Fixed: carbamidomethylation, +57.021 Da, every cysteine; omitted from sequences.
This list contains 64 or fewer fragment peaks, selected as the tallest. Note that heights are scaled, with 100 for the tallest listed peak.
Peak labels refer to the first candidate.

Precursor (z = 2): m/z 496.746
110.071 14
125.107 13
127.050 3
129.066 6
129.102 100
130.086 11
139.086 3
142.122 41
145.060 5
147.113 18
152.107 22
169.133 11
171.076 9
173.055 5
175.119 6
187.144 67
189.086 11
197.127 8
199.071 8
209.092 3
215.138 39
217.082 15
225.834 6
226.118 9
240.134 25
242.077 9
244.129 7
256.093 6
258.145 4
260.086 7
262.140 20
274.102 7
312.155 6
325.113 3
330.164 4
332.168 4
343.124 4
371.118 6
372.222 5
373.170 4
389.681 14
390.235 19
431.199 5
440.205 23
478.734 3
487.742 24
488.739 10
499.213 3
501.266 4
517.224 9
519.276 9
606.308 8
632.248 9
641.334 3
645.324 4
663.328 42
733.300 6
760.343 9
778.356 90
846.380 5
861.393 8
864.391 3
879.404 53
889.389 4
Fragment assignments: internal GS-H2O (127.05) | y(1)-H2O (129.10) | y(1)-NH3 (130.09) | internal GS (145.06) | y(1) (147.11) | internal DG (173.06) | a(2) (187.14) | internal TD-CO (189.09) | b(2)-H2O (197.13) | internal TD-H2O (199.07) | b(2) (215.14) | internal TD (217.08) | internal EK-H2O (240.13) | internal DGS-H2O (242.08) | y(2)-H2O (244.13) | internal TDG-H2O (256.09) | internal EK (258.15) | internal DGS (260.09) | y(2) (262.14) | internal TDG (274.10) | b(3)-H2O (312.16) | b(3) (330.16) | y(6)++ (332.17) | y(3)-H2O (372.22) | internal EKD (373.17) | y(7)++ (389.68) | y(3) (390.24) | y(8)-H2O++ (431.20) | y(8)++ (440.21) | parent-H2O++ (487.74) | y(4)-H2O (501.27) | y(4) (519.28) | y(5) (606.31) | y(6)-H2O (645.32) | y(6) (663.33) | y(7)-H2O (760.34) | y(7) (778.36) | b(8) (846.38) | y(8)-H2O (861.39) | y(8) (879.40)
Interpretation: LTDGSEKDK (confident, 99%)
PTMs: none
Share of listed intensity explained: 78%
Cleavages seen: 8 of 8

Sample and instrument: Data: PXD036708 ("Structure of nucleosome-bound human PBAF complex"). Source organism: Homo sapiens. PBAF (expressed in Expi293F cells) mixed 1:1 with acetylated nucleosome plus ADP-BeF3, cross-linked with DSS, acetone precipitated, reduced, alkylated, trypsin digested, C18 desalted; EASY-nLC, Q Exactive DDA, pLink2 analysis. Sample details: strain: Expi293F; material: purified recombinant PBAF complex bound to acetylated nucleosome; treatment: DSS cross-linking with ADP-BeF3. The digest was prepared with trypsin. Fragmentation: HCD; instrument: Q Exactive.